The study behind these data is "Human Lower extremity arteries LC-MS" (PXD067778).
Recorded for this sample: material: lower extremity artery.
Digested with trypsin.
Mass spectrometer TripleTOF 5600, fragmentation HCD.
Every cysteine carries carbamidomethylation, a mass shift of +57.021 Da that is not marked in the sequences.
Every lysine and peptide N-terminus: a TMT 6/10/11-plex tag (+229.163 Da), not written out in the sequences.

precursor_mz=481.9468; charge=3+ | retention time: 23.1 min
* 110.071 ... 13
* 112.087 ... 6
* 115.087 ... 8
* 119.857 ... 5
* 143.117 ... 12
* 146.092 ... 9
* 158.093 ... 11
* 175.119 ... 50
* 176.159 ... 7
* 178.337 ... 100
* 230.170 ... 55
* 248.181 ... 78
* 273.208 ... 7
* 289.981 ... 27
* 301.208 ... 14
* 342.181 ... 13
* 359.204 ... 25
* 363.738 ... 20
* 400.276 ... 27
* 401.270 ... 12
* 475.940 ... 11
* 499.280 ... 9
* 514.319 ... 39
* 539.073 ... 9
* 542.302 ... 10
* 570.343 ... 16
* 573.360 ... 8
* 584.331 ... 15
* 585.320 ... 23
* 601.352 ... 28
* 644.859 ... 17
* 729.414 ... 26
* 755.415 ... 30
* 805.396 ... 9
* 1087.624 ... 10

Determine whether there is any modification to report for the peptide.
No, there is none to report.

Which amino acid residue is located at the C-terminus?
Arginine, i.e. R.

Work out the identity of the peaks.
  175.119 y1 +R
  359.204 y3 +PS
  301.208 b1 +A
  400.276 b2 +V
  514.319 b3 +N
  601.352 b4 +S
  729.414 b6 +AG
  158.093 y1-NH3
  342.181 y3-NH3
  755.415 y7-NH3
  584.331 b4-NH3
  573.360 a4
  475.940 precursor-H2O+++
  112.087 Imm-R-NH3
  230.170 whole tag

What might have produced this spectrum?
AVNSAGISRPSR (0.99)

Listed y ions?
y1 and y3.

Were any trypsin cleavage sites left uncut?
The peptide contains none.

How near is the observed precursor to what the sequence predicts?
The error is +2.0 ppm relative to the theoretical m/z of 481.9458.